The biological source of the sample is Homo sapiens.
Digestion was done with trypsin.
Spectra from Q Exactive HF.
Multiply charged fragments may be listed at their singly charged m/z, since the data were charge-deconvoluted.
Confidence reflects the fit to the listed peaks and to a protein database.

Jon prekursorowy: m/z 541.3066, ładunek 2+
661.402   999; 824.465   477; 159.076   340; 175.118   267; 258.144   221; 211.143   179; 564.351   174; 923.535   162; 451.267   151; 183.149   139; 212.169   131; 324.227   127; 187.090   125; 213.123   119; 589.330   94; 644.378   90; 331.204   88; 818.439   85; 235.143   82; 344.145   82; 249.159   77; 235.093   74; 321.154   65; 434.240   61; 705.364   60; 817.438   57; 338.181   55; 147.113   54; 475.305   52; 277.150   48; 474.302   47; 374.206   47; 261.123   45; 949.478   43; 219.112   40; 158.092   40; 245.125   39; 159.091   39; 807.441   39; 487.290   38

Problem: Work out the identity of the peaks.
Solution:
175.118 → y1
338.181 → y2
451.267 → y3
564.351 → y4
661.402 → y5
331.204 → y5++
824.465 → y6
923.535 → y7
159.076 → b2
258.144 → b3
158.092 → y1-NH3
321.154 → y2-NH3
434.240 → y3-NH3
644.378 → y5-NH3
807.441 → y6-NH3
183.149 → internal PL-CO
211.143 → internal PL
261.123 → internal YP
324.227 → internal PLL
374.206 → internal YPL
487.290 → internal YPLL

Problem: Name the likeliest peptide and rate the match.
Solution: SAVYPLLYR (firm, 99%)

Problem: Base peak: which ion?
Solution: That's y5 at m/z 661.402, in other words the last 5 residues (PLLYR), charge 1+.

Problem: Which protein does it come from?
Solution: Nuclear receptor corepressor 2 (NCOR2, Q9Y618), residues 2236 to 2244.

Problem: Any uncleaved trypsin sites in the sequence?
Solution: There are none.

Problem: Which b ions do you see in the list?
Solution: b2 and b3.